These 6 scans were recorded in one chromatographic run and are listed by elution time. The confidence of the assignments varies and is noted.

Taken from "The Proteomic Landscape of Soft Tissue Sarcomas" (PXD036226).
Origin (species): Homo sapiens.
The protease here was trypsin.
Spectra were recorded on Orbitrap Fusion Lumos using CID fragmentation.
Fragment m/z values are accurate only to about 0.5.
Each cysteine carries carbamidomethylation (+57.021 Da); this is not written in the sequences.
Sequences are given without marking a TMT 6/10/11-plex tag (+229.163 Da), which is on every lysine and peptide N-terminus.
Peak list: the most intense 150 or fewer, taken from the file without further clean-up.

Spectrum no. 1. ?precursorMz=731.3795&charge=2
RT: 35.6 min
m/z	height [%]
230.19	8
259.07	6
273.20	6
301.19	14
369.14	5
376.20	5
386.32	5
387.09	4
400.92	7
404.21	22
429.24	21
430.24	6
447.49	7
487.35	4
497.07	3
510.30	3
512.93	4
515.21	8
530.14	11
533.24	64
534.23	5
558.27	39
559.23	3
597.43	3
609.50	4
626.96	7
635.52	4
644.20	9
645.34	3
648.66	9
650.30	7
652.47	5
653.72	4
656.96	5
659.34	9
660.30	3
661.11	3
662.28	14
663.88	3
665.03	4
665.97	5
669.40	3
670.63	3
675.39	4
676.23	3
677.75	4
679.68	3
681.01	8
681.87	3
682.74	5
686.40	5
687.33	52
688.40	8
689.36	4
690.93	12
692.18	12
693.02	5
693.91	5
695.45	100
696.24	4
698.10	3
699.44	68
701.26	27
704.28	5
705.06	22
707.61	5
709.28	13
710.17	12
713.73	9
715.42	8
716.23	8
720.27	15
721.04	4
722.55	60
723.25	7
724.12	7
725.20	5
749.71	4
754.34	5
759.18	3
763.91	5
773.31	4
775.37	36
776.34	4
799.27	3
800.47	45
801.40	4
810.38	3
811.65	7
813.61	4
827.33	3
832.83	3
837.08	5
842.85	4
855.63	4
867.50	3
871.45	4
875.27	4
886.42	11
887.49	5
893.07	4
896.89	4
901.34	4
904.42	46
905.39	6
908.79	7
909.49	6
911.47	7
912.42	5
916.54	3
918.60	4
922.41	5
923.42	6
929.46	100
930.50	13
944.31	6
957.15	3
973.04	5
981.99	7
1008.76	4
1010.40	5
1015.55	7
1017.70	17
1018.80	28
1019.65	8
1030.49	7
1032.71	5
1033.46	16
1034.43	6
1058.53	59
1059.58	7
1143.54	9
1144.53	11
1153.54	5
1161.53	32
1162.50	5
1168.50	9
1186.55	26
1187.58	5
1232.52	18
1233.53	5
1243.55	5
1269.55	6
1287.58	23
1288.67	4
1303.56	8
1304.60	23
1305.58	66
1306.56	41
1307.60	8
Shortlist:
1) AQQ[Deamidated]ELEEQTR (fairly high, 95%)
Calculated mass: 1460.7310 Da
Fragment assignments: y3 404.21 | y4 533.24 | y5 662.28 | y6 775.37 | y7 904.42 | y8 1033.46 | y9 1161.53 | b1 301.19 | b2 429.24 | b3 558.27 | b4 687.33 | b5 800.47 | b6 929.46 | b7 1058.53 | b8 1186.55 | b9 1287.58 | y4-H2O 515.21 | y7-H2O 886.42 | y9-H2O 1143.54 | y9-NH3 1144.53 | b4-H2O 669.40 | b6-H2O 911.47 | b8-H2O 1168.50 | b9-H2O 1269.55 | a1 273.20 | a4 659.34 | prec-H2O++ 722.55 | b2 iso1 430.24 | y4 iso1 534.23 | b3 iso1 559.23 | b4 iso1 688.40 | y6 iso1 776.34 | b5 iso1 801.40 | y7 iso1 905.39 | b6 iso1 930.50 | y8 iso1 1034.43 | b7 iso1 1059.58 | y9 iso1 1162.50 | b8 iso1 1187.58 | b9 iso1 1288.67

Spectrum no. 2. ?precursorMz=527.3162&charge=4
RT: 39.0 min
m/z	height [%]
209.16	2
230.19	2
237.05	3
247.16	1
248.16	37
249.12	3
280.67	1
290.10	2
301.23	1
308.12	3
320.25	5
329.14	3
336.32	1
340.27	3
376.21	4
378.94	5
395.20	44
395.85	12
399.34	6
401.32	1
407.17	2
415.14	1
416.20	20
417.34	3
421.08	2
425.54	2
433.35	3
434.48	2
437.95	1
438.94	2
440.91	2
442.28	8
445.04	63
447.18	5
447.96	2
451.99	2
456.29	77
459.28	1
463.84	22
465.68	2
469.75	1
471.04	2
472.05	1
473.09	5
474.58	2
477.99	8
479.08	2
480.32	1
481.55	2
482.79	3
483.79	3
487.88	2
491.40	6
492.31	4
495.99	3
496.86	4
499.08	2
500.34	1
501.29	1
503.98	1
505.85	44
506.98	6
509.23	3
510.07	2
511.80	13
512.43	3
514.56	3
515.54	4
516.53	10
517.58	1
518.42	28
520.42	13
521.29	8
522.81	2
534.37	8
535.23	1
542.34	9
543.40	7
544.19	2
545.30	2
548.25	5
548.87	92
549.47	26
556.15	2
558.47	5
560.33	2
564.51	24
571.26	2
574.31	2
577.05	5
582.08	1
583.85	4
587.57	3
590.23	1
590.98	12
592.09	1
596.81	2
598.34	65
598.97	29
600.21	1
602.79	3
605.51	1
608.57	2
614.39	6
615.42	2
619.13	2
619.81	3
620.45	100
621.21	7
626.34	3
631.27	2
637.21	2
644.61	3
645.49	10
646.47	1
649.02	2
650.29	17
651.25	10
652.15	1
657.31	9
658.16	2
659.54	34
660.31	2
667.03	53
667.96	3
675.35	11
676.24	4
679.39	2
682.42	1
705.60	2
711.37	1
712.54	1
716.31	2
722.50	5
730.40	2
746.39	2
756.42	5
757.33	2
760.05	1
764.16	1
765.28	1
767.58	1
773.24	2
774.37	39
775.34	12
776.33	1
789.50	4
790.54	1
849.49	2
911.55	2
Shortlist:
1) SRSGR[Deamidated]HVVFYPTLK (very low, 30%)
Fragment assignments: y1 376.21 | y7++ 548.87 | y8++ 598.34 | y9++ 667.03 | y9+++ 445.04 | y11+++ 516.53 | b3 560.33 | b7++ 505.85 | b3-H2O 542.34 | b6++ or b2-NH3 456.29 | b5 or y11++ 774.37

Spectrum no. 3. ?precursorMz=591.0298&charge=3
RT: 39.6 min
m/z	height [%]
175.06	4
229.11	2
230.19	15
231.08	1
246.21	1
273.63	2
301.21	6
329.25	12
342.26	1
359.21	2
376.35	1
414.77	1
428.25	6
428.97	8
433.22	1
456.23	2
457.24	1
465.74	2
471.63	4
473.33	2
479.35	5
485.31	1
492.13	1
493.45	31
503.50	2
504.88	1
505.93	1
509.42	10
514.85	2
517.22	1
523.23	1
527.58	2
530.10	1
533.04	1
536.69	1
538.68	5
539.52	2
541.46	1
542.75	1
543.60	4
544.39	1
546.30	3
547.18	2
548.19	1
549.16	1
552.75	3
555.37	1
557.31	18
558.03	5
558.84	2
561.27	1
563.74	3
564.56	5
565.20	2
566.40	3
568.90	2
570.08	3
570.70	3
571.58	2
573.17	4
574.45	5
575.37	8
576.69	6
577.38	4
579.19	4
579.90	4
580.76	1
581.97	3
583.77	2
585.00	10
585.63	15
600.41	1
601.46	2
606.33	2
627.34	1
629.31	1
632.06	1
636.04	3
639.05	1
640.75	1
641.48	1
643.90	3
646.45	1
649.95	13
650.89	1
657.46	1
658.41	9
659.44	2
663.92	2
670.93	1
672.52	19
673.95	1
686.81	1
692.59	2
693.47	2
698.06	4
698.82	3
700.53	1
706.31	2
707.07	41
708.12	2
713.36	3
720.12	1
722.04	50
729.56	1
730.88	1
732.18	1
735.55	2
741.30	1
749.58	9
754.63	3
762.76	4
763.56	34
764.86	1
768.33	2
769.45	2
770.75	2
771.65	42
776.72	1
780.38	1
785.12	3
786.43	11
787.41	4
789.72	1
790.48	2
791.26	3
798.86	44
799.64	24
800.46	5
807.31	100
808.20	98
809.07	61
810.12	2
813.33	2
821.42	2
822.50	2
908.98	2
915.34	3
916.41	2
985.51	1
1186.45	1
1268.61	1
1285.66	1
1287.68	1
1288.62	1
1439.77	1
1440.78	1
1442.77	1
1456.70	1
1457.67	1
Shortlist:
1) VVGKE[Methyl]QGQNLAR (medium, 80%)
Fragment assignments: y1 175.06 | y6 658.41 | y7 786.43 | y9++ 643.90 | y10++ 672.52 | y11++ 722.04 | b1 329.25 | b2 428.25 | b5++ 493.45 | b6++ 557.31 | b8++ 649.95 | b9++ 707.07 | b10++ 763.56 | b11++ 798.86 | prec-H2O+++ 585.00 | y6 iso1 659.44 | y7 iso1 787.41

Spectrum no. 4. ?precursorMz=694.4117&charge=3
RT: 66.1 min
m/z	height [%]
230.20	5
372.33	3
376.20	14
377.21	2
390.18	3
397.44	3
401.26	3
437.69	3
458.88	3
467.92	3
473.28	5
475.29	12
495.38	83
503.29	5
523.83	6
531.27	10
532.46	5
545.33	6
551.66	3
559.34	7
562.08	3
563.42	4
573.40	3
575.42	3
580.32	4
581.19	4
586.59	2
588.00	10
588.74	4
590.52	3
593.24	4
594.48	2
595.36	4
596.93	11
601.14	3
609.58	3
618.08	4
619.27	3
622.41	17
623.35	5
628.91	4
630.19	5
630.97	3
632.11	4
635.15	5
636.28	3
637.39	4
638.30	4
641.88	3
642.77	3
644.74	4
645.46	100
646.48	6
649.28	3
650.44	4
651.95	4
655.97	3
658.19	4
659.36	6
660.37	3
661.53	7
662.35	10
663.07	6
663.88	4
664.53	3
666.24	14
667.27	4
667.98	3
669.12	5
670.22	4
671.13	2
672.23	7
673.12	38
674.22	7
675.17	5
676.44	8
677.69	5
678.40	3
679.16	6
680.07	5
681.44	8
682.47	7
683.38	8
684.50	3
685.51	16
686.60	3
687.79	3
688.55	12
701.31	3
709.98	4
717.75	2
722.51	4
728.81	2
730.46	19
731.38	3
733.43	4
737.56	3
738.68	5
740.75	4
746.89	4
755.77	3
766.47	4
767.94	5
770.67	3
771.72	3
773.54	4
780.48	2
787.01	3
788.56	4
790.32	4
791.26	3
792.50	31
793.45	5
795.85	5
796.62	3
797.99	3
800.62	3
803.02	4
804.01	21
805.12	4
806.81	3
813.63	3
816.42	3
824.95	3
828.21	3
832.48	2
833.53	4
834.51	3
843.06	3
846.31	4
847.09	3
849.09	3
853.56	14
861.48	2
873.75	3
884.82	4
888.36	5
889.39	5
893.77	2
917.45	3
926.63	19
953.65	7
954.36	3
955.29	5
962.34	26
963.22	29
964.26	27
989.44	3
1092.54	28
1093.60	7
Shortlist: unidentified

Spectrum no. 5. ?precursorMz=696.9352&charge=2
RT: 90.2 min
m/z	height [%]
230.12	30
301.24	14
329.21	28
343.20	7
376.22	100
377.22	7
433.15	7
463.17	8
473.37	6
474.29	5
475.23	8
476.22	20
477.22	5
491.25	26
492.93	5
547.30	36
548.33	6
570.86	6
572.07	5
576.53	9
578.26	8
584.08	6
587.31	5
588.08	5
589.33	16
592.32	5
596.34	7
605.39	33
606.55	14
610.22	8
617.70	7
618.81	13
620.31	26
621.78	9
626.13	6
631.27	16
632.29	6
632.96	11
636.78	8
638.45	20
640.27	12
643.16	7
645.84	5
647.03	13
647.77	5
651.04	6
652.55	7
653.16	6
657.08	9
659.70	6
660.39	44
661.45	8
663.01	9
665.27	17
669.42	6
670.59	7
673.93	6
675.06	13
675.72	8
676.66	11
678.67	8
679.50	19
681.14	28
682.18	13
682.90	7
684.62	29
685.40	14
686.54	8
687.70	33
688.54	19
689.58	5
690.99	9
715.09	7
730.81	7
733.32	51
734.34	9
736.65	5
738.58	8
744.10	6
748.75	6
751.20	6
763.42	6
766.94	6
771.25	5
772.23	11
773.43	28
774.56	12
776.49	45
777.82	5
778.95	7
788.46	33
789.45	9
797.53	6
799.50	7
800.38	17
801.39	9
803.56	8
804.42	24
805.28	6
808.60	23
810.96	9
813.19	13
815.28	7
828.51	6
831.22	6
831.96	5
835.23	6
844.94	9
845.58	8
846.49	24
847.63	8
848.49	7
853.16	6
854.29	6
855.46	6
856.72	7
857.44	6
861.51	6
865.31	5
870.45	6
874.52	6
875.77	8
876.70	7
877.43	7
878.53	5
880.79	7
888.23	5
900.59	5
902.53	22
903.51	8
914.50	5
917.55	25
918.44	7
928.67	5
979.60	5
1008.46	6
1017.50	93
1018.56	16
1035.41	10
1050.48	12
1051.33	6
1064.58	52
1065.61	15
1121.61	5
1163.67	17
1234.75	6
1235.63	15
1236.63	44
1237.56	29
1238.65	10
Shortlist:
1) VFAILEN[Deamidated]K (high, 99%)
Calculated mass: 1391.8430 Da
Fragment assignments: y1 376.22 | y2 491.25 | y3 620.31 | y4 733.32 | y5 846.49 | y6 917.55 | y7 1064.58 | b1 329.21 | b2 476.22 | b3 547.30 | b4 660.39 | b5 773.43 | b6 902.53 | b7 1017.50 | y5-H2O 828.51 | a1 301.24 | prec-H2O++ 687.70 | y1 iso1 377.22 | b2 iso1 477.22 | b3 iso1 548.33 | b4 iso1 661.45 | y4 iso1 734.34 | b5 iso1 774.56 | y5 iso1 847.63 | b6 iso1 903.51 | y6 iso1 918.44 | b7 iso1 1018.56 | y7 iso1 1065.61

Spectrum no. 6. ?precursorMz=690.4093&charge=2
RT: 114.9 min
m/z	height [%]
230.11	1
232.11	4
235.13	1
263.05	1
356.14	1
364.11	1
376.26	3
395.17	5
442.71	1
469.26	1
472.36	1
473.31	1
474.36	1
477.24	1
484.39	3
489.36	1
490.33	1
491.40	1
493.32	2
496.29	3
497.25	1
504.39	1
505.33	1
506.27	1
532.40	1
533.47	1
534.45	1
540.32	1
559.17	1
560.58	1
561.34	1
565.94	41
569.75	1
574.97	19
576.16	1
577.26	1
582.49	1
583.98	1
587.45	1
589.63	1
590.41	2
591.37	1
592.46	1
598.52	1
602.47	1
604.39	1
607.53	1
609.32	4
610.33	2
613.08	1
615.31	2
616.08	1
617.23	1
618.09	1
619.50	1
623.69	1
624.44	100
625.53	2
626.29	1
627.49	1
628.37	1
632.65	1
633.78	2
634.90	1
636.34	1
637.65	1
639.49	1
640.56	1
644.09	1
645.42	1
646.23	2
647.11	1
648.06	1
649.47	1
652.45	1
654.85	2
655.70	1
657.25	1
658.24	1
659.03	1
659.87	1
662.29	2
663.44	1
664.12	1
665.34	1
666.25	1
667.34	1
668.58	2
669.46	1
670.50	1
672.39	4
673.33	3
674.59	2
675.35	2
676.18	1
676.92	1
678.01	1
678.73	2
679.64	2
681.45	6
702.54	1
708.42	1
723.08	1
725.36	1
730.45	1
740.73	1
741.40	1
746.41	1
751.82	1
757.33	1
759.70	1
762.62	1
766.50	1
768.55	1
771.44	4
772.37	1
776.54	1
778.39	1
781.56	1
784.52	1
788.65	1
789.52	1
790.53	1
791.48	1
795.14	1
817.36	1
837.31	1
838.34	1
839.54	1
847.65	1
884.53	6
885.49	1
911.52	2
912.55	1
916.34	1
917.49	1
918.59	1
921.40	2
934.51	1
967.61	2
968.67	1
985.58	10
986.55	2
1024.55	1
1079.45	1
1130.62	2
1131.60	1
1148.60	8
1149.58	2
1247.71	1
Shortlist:
1) LESLVLTYVN (high, 99%)
Calculated mass: 1378.7911 Da
Fragment assignments: y2 232.11 | y3 395.17 | y4 496.29 | y5 609.32 | b4 672.39 | b5 771.44 | b6 884.53 | b7 985.58 | b8 1148.60 | b8-H2O 1130.62 | prec-H2O++ 681.45 | y4 iso1 497.25 | y5 iso1 610.33 | b5 iso1 772.37 | b6 iso1 885.49 | b7 iso1 986.55 | b8-H2O iso1 1131.60 | b8 iso1 1149.58